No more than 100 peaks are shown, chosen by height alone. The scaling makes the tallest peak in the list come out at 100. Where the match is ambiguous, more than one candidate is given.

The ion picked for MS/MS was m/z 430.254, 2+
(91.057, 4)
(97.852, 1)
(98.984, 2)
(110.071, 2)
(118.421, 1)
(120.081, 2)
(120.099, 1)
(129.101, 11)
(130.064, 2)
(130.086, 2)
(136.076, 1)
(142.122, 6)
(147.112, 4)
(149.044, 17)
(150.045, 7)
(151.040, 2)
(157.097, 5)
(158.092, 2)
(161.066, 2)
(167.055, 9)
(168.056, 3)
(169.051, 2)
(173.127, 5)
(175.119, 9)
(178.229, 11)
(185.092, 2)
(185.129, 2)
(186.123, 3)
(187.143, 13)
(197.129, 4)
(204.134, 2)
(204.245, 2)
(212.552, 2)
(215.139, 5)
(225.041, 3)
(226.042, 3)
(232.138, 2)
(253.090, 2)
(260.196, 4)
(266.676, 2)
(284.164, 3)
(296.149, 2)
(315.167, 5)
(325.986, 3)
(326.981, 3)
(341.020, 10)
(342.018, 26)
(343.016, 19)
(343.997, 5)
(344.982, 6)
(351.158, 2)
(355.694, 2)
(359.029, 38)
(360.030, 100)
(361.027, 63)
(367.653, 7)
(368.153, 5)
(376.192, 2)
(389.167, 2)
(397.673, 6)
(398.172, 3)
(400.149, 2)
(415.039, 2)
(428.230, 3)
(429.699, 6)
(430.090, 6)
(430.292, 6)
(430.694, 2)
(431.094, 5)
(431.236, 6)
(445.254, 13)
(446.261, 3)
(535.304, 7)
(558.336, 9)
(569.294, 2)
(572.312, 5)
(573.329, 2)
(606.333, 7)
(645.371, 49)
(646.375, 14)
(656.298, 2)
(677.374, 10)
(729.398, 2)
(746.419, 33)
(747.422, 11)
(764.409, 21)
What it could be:
* ITSINVGR: very high
Modifications: none; Formula: C36H66N12O12; Calculated monoisotopic mass: 858.4923 Da; Matched intensity: 25%; Bonds covered: 6 of 7; Protein match: Uncharacterized protein (I4F81_003281, A0ACC3BS65); Residues: 98-105; Neutral mass: 858.493 Da
Fragment assignments:
* 158.09 = y1-NH3
* 175.12 = y1
* 187.14 = a2
* 197.13 = b2-H2O
* 215.14 = b2
* 232.14 = y2
* 284.16 = b3-H2O
* 315.17 = internal-SIN
* 428.23 = y4-NH3
* 445.25 = y4
* 446.26 = y4+i
* 558.34 = y5
* 645.37 = y6
* 646.38 = y6+i
* 729.40 = y7-NH3
* 746.42 = y7
* 747.42 = y7+i

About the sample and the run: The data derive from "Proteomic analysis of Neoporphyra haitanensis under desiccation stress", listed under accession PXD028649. Organism: Pyropia haitanensis. The study asks how the intertidal red alga Neoporphyra haitanensis responds at the protein level to desiccation and rehydration cycling. Thalli were air-dried to set relative water contents and then rehydrated. These runs compare fully hydrated thalli with thalli dried to 5% relative water content, using label-free proteomics. The sample: material: thalli; treatment: desiccation to 5% relative water content. The enzyme used for digestion was trypsin. MS2 spectra: HCD, acquired on Orbitrap Fusion Lumos.